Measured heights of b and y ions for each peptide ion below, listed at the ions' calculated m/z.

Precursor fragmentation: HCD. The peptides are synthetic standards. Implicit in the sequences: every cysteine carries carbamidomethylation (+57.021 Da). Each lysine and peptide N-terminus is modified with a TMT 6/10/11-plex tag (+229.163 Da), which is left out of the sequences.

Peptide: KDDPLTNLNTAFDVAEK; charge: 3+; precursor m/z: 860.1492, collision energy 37
m/z 351.73 (I=14) (b2^2+)
m/z 376.28 (I=23) (y1)
m/z 409.24 (I=100) (b3^2+)
m/z 457.77 (I=7) (b4^2+)
m/z 505.32 (I=19) (y2)
m/z 514.31 (I=15) (b5^2+)
m/z 564.84 (I=13) (b6^2+)
m/z 576.36 (I=32) (y3)
m/z 587.43 (I=2) (b1)
m/z 621.86 (I=46) (b7^2+)
m/z 675.42 (I=23) (y4)
m/z 678.40 (I=20) (b8^2+)
m/z 702.46 (I=8) (b2)
m/z 735.42 (I=20) (b9^2+)
m/z 785.95 (I=7) (b10^2+)
m/z 790.45 (I=23) (y5)
m/z 817.48 (I=27) (b3)
m/z 821.46 (I=3) (b11^2+)
m/z 914.53 (I=1) (b4)
m/z 937.52 (I=21) (y6)
m/z 952.51 (I=5) (b13^2+)
m/z 1008.56 (I=12) (y7)
m/z 1027.62 (I=5) (b5)
m/z 1109.60 (I=7) (y8)
m/z 1128.67 (I=2) (b6)
m/z 1223.65 (I=6) (y9)
m/z 1242.71 (I=5) (b7)
m/z 1336.73 (I=1) (y10)
m/z 1355.79 (I=2) (b8)
m/z 1469.84 (I=1) (b9)
m/z 1761.96 (I=1) (y14)

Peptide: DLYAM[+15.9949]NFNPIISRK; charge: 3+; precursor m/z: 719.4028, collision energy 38
m/z 266.69 (I=4) (y2^2+)
m/z 310.21 (I=2) (y3^2+)
m/z 345.20 (I=100) (b1)
m/z 366.75 (I=3) (y4^2+)
m/z 376.28 (I=35) (y1)
m/z 458.28 (I=45) (b2)
m/z 471.82 (I=21) (y6^2+)
m/z 528.84 (I=4) (y7^2+)
m/z 532.38 (I=2) (y2)
m/z 602.37 (I=25) (y8^2+)
m/z 619.41 (I=5) (y3)
m/z 621.34 (I=38) (b3)
m/z 659.40 (I=5) (y9^2+)
m/z 692.38 (I=37) (b4)
m/z 732.49 (I=6) (y4)
m/z 839.42 (I=3) (b5)
m/z 942.63 (I=15) (y6)
m/z 953.46 (I=3) (b6)
m/z 1056.67 (I=6) (y7)
m/z 1203.74 (I=2) (y8)
m/z 1317.78 (I=3) (y9)
m/z 1780.93 (I=1) (b13)

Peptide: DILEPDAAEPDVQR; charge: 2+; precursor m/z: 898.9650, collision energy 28
m/z 175.12 (I=14) (y1)
m/z 345.20 (I=35) (b1)
m/z 402.25 (I=52) (y3)
m/z 458.28 (I=29) (b2)
m/z 571.37 (I=36) (b3)
m/z 614.33 (I=47) (y5)
m/z 700.41 (I=100) (b4)
m/z 885.44 (I=57) (y8)
m/z 912.49 (I=55) (b6)
m/z 1054.56 (I=9) (b8)
m/z 1097.52 (I=56) (y10)
m/z 1183.60 (I=39) (b9)
m/z 1226.56 (I=13) (y11)
m/z 1339.65 (I=13) (y12)
m/z 1395.68 (I=24) (b11)
m/z 1452.73 (I=11) (y13)

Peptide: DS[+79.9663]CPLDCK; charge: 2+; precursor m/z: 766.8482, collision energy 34
m/z 345.20 (I=60) (b1)
m/z 376.28 (I=33) (y1)
m/z 512.20 (I=14) (b2)
m/z 536.31 (I=100) (y2)
m/z 651.33 (I=19) (y3)
m/z 764.42 (I=8) (y4)
m/z 861.47 (I=49) (y5)
m/z 997.39 (I=15) (b6)
m/z 1021.50 (I=27) (y6)
m/z 1188.50 (I=6) (y7)

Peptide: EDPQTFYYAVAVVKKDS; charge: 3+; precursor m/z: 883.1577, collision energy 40
m/z 359.21 (I=18) (b1)
m/z 468.30 (I=2) (y4^2+)
m/z 474.24 (I=100) (b2)
m/z 517.83 (I=4) (y5^2+)
m/z 567.37 (I=4) (y6^2+)
m/z 571.29 (I=3) (b3)
m/z 578.33 (I=9) (y3)
m/z 602.89 (I=5) (y7^2+)
m/z 652.42 (I=3) (y8^2+)
m/z 687.94 (I=3) (y9^2+)
m/z 699.35 (I=15) (b4)
m/z 769.47 (I=3) (y10^2+)
m/z 800.40 (I=16) (b5)
m/z 851.00 (I=2) (y11^2+)
m/z 935.59 (I=9) (y4)
m/z 947.47 (I=18) (b6)
m/z 1034.66 (I=9) (y5)
m/z 1087.62 (I=2) (y15^2+)
m/z 1110.53 (I=12) (b7)
m/z 1133.73 (I=6) (y6)
m/z 1204.77 (I=10) (y7)
m/z 1273.59 (I=3) (b8)
m/z 1303.83 (I=4) (y8)
m/z 1344.63 (I=3) (b9)
m/z 1374.87 (I=4) (y9)
m/z 1537.94 (I=2) (y10)

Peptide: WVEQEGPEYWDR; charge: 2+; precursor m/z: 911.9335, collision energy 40
m/z 175.12 (I=100) (y1)
m/z 290.15 (I=9) (y2)
m/z 416.25 (I=68) (b1)
m/z 476.23 (I=7) (y3)
m/z 515.32 (I=25) (b2)
m/z 639.29 (I=20) (y4)
m/z 644.36 (I=23) (b3)
m/z 768.33 (I=1) (y5)
m/z 772.42 (I=13) (b4)
m/z 865.38 (I=4) (y6)
m/z 901.46 (I=9) (b5)
m/z 922.41 (I=21) (y7)
m/z 958.48 (I=12) (b6)
m/z 1051.45 (I=3) (y8)
m/z 1179.51 (I=4) (y9)
m/z 1184.58 (I=4) (b8)
m/z 1308.55 (I=2) (y10)
m/z 1407.62 (I=2) (y11)

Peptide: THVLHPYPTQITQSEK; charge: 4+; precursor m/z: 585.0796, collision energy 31
m/z 376.28 (I=47) (y1)
m/z 409.25 (I=8) (b5^2+)
m/z 411.23 (I=3) (y5^2+)
m/z 425.91 (I=4) (b9^3+)
m/z 468.59 (I=3) (b10^3+)
m/z 505.32 (I=31) (y2)
m/z 539.31 (I=27) (b7^2+)
m/z 539.97 (I=19) (b12^3+)
m/z 567.35 (I=7) (b3)
m/z 592.35 (I=81) (y3)
m/z 638.36 (I=17) (b9^2+)
m/z 702.39 (I=100) (b10^2+)
m/z 720.41 (I=32) (y4)
m/z 758.93 (I=33) (b11^2+)
m/z 809.45 (I=4) (b12^2+)
m/z 817.49 (I=13) (b5)
m/z 821.46 (I=14) (y5)
m/z 1077.60 (I=3) (b7)

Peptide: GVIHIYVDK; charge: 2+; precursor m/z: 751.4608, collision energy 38
m/z 287.19 (I=29) (b1)
m/z 318.71 (I=6) (b4^2+)
m/z 376.28 (I=100) (y1)
m/z 386.26 (I=96) (b2)
m/z 456.78 (I=2) (b6^2+)
m/z 491.30 (I=26) (y2)
m/z 499.34 (I=78) (b3)
m/z 502.29 (I=4) (y6^2+)
m/z 506.31 (I=3) (b7^2+)
m/z 558.83 (I=1) (y7^2+)
m/z 590.37 (I=29) (y3)
m/z 636.40 (I=91) (b4)
m/z 749.49 (I=38) (b5)
m/z 753.43 (I=70) (y4)
m/z 866.52 (I=32) (y5)
m/z 912.55 (I=20) (b6)
m/z 1003.58 (I=26) (y6)
m/z 1011.62 (I=7) (b7)
m/z 1116.66 (I=11) (y7)
m/z 1126.65 (I=13) (b8)

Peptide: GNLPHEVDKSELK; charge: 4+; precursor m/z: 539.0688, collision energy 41
m/z 287.19 (I=3) (b1)
m/z 353.22 (I=1) (y4^2+)
m/z 374.72 (I=26) (b5^2+)
m/z 376.28 (I=18) (y1)
m/z 401.23 (I=55) (b2)
m/z 439.24 (I=17) (b6^2+)
m/z 483.61 (I=2) (b9^3+)
m/z 488.77 (I=2) (b7^2+)
m/z 489.36 (I=12) (y2)
m/z 512.62 (I=1) (b10^3+)
m/z 514.32 (I=100) (b3)
m/z 514.97 (I=5) (y9^3+)
m/z 531.85 (I=25) (y5^2+)
m/z 546.29 (I=4) (b8^2+)
m/z 547.32 (I=3) (y10^3+)
m/z 555.64 (I=2) (b11^3+)
m/z 589.36 (I=13) (y6^2+)
m/z 611.37 (I=5) (b4)
m/z 618.40 (I=4) (y3)
m/z 638.90 (I=30) (y7^2+)
m/z 703.42 (I=31) (y8^2+)
m/z 705.43 (I=8) (y4)
m/z 748.43 (I=2) (b5)
m/z 771.95 (I=10) (y9^2+)
m/z 820.47 (I=3) (y10^2+)

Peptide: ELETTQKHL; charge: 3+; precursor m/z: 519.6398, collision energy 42
m/z 132.10 (I=12) (y1)
m/z 269.16 (I=62) (y2)
m/z 359.21 (I=71) (b1)
m/z 377.74 (I=5) (y4^2+)
m/z 472.30 (I=74) (b2)
m/z 478.79 (I=5) (y6^2+)
m/z 601.34 (I=100) (b3)
m/z 626.42 (I=23) (y3)
m/z 644.88 (I=28) (b7^2+)
m/z 702.39 (I=40) (b4)
m/z 754.48 (I=7) (y4)
m/z 803.43 (I=15) (b5)
m/z 931.49 (I=14) (b6)

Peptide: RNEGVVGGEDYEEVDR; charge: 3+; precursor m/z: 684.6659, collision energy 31
m/z 175.12 (I=39) (y1)
m/z 250.66 (I=4) (b2^2+)
m/z 290.15 (I=4) (y2)
m/z 315.18 (I=18) (b3^2+)
m/z 343.69 (I=9) (b4^2+)
m/z 389.21 (I=12) (y3)
m/z 393.23 (I=25) (b5^2+)
m/z 442.76 (I=34) (b6^2+)
m/z 471.27 (I=16) (b7^2+)
m/z 499.78 (I=8) (b8^2+)
m/z 518.26 (I=17) (y4)
m/z 564.30 (I=28) (b9^2+)
m/z 621.82 (I=100) (b10^2+)
m/z 634.28 (I=7) (y11^2+)
m/z 647.30 (I=15) (y5)
m/z 686.38 (I=2) (b4)
m/z 703.35 (I=20) (b11^2+)
m/z 767.87 (I=30) (b12^2+)
m/z 785.45 (I=16) (b5)
m/z 810.36 (I=37) (y6)
m/z 832.39 (I=37) (b13^2+)
m/z 881.93 (I=10) (b14^2+)
m/z 884.52 (I=6) (b6)
m/z 925.39 (I=21) (y7)
m/z 939.44 (I=67) (b15^2+)
m/z 941.54 (I=2) (b7)
m/z 1054.43 (I=6) (y8)
m/z 1111.45 (I=13) (y9)
m/z 1168.48 (I=45) (y10)
m/z 1242.63 (I=2) (b10)
m/z 1267.54 (I=12) (y11)
m/z 1423.63 (I=6) (y13)

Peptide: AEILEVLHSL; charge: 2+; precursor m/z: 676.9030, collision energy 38
m/z 110.07 (I=100) (immonium H)
m/z 219.13 (I=3) (y2)
m/z 301.21 (I=4) (b1)
m/z 356.19 (I=27) (y3)
m/z 430.25 (I=13) (b2)
m/z 469.28 (I=2) (y4)
m/z 543.33 (I=18) (b3)
m/z 567.84 (I=5) (b8^2+)
m/z 568.35 (I=4) (y5)
m/z 611.36 (I=4) (b9^2+)
m/z 656.42 (I=17) (b4)
m/z 785.46 (I=56) (b5)
m/z 884.53 (I=40) (b6)
m/z 997.61 (I=20) (b7)